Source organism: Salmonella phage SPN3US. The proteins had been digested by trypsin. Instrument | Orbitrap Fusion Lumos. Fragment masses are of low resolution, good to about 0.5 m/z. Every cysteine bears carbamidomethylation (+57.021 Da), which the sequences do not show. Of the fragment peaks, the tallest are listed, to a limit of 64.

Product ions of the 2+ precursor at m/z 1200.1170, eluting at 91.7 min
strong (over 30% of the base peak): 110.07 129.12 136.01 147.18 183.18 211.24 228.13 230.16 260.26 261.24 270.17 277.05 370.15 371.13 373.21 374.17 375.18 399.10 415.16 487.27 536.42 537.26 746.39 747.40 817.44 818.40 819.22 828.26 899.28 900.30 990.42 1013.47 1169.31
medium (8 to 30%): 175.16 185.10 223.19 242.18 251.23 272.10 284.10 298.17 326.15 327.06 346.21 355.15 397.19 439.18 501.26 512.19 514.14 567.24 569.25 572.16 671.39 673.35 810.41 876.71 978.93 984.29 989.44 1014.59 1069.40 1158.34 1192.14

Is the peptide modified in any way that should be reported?
No reportable modification.

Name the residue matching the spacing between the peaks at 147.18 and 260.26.
The gap equals 113.08 and corresponds to leucine or isoleucine (L/I), which has a residue mass of 113.08.

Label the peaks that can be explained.
y1: 147.18
y2: 260.26
y3: 373.21
y4: 536.42
y6: 746.39
y7: 817.44
y9: 989.44
b2: 230.16
b5: 501.26
b8: 899.28
b10: 1069.40
y1-18: 129.12
y2-18: 242.18
y3-18: 355.15
b4-18: 370.15
b4-17: 371.13
imm H: 110.07
imm Y: 136.01
y6 isotope: 747.40

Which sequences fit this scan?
{"DNTGLTCHLGVLEGDAPIYLLK": "99%"}

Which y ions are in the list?
y1, y2, y3, y4, y6, y7 and y9.